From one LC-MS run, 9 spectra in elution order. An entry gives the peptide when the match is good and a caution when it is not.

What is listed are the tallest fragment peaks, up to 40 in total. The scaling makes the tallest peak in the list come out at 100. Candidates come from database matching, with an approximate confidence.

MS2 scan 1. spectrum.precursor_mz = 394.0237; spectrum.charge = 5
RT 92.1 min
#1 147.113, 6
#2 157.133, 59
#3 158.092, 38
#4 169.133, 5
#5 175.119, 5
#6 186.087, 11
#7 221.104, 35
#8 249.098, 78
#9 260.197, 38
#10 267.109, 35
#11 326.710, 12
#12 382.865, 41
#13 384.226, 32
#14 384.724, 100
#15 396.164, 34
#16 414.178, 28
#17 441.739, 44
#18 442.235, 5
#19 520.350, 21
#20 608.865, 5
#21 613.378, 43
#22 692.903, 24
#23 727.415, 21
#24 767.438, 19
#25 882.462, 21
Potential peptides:
1) ALMQHPAFTLKNPNKVR via the M+1 peak 90%
Mods: none
Matched intensity: 28%
Organism: Pseudomonas putida
Precursor neutral mass: 1965.082 Da (M+1 peak)
Matched peaks:
157.133,a2
158.092,y1-NH3
175.119,y1
608.865,y10 2+
613.378,y5
692.903,y12 2+
727.415,y6
882.462,y15-NH3 2+

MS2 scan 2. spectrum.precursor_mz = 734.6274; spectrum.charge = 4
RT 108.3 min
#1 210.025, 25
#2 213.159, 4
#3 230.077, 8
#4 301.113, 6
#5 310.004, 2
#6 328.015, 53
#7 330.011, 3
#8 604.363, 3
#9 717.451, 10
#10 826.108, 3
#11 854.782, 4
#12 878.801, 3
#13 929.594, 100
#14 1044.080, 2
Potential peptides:
1) NDAASGGQFASINRPVAGPTHDKDLPLGK via the M+2 peak 55%
2) other 45%
Precursor neutral mass: 2934.480 Da (M+2 peak)
Matched peaks:
230.077,b2
301.113,b3
854.782,y25 3+

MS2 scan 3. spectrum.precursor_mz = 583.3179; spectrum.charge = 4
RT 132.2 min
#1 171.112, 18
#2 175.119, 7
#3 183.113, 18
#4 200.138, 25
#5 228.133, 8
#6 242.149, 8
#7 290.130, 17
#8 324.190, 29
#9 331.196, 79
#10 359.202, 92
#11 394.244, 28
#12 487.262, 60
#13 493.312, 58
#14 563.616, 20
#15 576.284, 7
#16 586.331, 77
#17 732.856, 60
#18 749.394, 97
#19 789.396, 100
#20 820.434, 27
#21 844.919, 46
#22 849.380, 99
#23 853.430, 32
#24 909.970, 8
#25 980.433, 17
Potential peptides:
1) QVLAVIQIEDEHERQPLPSK via the M+1 peak 90%
Mods: none
Matched intensity: 48%
Organism: Pseudomonas putida
Precursor neutral mass: 2329.242 Da (M+1 peak)
Matched peaks:
171.112,AV internal
200.138,a2
228.133,b2
242.149,IQ internal
324.190,b3-NH3
331.196,y3
394.244,b4-H2O
493.312,b5-H2O
732.856,y12 2+
789.396,y13 2+
844.919,y14-NH3 2+
853.430,y14 2+
909.970,y15 2+

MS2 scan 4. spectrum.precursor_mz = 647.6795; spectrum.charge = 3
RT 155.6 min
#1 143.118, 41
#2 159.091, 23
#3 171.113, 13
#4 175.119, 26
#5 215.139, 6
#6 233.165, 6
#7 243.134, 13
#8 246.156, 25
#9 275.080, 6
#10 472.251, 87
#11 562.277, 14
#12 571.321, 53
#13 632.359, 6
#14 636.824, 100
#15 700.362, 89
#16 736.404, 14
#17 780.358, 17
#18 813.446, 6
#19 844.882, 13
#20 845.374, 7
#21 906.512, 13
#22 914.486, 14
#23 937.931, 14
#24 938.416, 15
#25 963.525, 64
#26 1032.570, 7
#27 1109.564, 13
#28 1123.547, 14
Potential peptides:
1) LTLHAANSFATLEVPEAR via the M+1 peak 90%
Mods: none
Matched intensity: 46%
Organism: Pseudomonas putida
Precursor neutral mass: 1940.017 Da (M+1 peak)
Matched peaks:
175.119,y1
215.139,b2
243.134,LE internal
246.156,y2
472.251,y4
571.321,y5
700.362,y6
813.446,y7
914.486,y8
1109.564,b11-H2O

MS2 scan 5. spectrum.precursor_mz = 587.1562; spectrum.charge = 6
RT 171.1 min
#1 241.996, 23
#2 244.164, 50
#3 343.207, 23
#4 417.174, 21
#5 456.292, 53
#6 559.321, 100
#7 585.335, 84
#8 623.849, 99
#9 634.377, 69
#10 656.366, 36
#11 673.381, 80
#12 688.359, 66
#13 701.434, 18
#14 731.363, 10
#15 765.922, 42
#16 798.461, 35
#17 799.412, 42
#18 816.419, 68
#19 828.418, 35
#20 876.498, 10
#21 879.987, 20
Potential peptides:
1) AMC[Carbamidomethyl]VLRPLKVVITNYPEGQVEQLELPRHPK via the M+3 peak 90%
Mods: carbamidomethylation on C3
Matched intensity: 56%
Organism: Pseudomonas putida
Precursor neutral mass: 3516.894 Da (M+3 peak)
Matched peaks:
244.164,y2
559.321,y9 2+
623.849,y10 2+
634.377,y5
673.381,y11 2+
731.363,b6
765.922,y13 2+
798.461,b14 2+
828.418,b7
876.498,y7
879.987,b15 2+

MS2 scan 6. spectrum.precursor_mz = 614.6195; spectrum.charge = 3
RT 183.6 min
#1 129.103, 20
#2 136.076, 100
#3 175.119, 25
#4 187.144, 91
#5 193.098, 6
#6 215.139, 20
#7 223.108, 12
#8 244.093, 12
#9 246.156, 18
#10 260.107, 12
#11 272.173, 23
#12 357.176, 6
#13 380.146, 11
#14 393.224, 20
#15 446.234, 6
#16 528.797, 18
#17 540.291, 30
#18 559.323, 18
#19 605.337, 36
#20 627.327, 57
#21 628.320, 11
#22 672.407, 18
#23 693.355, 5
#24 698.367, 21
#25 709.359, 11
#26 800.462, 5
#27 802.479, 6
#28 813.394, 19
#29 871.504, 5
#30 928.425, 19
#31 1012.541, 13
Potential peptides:
1) TISYEVGYDDASFFAR via the M+1 peak 99%
Mods: none
Matched intensity: 65%
Organism: Pseudomonas putida
Precursor neutral mass: 1840.837 Da (M+1 peak)
Matched peaks:
136.076,imm(Y)
175.119,y1
187.144,a2
215.139,b2
246.156,y2
380.146,SYE internal
393.224,y3
540.291,y4
627.327,y5
693.355,b6
698.367,y6
813.394,y7
928.425,y8

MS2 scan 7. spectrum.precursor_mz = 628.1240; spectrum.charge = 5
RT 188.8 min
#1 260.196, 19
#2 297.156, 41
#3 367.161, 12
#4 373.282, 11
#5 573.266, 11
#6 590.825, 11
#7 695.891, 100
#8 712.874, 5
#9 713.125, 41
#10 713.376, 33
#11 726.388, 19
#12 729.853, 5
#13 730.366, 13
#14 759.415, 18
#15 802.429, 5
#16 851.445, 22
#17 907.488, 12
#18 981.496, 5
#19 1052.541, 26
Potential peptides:
1) ESAPAQFEVNLHHVADPLKAC[Carbamidomethyl]DYAVLLK via the M+1 peak 60%
2) ESAPAQFEVNLHHVADPIKAC[Carbamidomethyl]DYAVLLK via the M+1 peak 25%
3) other 15%
Precursor neutral mass: 3135.584 Da (M+1 peak)
Matched peaks for the first candidate:
260.196,y2
297.156,PAQ internal
367.161,b4-H2O
373.282,y3
573.266,PAQFE internal
590.825,y10 2+
695.891,y12 2+
726.388,y19 3+
759.415,y20 3+
802.429,y21 3+
851.445,y22 3+
981.496,y8
1052.541,y9

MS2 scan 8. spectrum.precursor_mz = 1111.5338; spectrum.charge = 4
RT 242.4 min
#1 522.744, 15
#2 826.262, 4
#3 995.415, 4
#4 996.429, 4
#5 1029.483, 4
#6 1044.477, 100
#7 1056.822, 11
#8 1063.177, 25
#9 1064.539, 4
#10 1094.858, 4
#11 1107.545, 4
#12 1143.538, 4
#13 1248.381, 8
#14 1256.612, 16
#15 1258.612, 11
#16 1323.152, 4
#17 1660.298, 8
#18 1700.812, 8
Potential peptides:
1) RGAC[Carbamidomethyl]NYLC[Carbamidomethyl]KPADADDVLAALLSEHTDLDTLVPENPMSVDR via the M+1 peak 60%
2) other 40%
Precursor neutral mass: 4442.106 Da (M+1 peak)
Matched peaks:
522.744,y9 2+
995.415,b8
1044.477,y9
1143.538,y10
1256.612,y11
1660.298,y31 2+
1700.812,y15

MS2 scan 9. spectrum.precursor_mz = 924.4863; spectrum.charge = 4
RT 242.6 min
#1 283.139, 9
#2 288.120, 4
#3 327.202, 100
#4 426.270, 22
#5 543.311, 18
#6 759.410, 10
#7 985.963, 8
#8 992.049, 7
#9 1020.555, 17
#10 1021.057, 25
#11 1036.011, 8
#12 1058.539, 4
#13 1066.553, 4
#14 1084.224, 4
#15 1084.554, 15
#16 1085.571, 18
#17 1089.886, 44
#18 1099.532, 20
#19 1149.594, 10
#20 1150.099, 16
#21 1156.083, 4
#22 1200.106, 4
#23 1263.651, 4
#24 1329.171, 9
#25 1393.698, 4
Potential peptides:
1) NVLVPGQSIEMN[Deamidated]LEEGPFTQLHGVWVFKPLGEK via the M+1 peak 70%
2) NVLVPGQSIEMNLEEGPFTQLHGVWVFKPLGEK via the M+2 peak 15%
Organism: Pseudomonas putida
Precursor neutral mass: 3693.916 Da (M+1 peak)
Matched peaks for the first candidate:
283.139,PGQ internal
327.202,b3
426.270,b4
543.311,y5
992.049,y17 2+
1020.555,y18 2+
1021.057,y18 2+ M+1
1149.594,y20 2+
1150.099,y20 2+ M+1
1263.651,y22 2+
1329.171,y23 2+
1393.698,y24 2+

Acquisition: Sample origin: Pseudomonas putida KT2440. Experimental condition: strain: PaW85 (KT2440 isogenic); material: whole cells; genotype: wild type; medium: M9 glucose + casamino acids; time: mid-log phase. The proteins underwent trypsin digestion. Spectrometer: LTQ Orbitrap XL.